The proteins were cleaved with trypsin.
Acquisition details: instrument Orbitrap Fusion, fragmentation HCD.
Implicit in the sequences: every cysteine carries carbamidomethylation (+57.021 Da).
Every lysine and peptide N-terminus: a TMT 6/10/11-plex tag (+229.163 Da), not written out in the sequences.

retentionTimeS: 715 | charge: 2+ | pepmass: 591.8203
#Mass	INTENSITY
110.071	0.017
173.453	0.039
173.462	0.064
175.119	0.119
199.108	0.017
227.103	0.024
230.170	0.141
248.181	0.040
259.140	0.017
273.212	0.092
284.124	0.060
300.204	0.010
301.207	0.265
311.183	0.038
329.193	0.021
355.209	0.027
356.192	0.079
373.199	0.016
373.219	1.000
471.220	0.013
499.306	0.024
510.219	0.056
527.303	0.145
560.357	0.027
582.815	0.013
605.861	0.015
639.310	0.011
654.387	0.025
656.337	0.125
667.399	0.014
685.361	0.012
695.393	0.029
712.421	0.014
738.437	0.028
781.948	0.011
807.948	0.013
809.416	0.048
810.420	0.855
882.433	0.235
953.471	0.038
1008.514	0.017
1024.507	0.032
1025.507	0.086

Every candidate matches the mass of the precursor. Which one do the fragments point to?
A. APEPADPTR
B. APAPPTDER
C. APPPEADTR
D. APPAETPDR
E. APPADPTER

Best fit: A

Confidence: confident
Annotated peaks: 175.12 y1 | 373.22 y3 | 656.34 y6 | 882.43 y8 | 301.21 b1 | 527.30 b3 | 695.39 b5 | 810.42 b6 | 1008.51 b8 | 259.14 y2-NH3 | 355.21 y3-H2O | 356.19 y3-NH3 | 471.22 y4-NH3 | 639.31 y6-NH3 | 273.21 a1 | 499.31 a3 | 667.40 a5 | 582.82 prec-H2O(2+) | 199.11 int(PT) | 227.10 int(PE) | 284.12 int(PAD) | 510.22 int(PEPAD) | 230.17 cleaved tag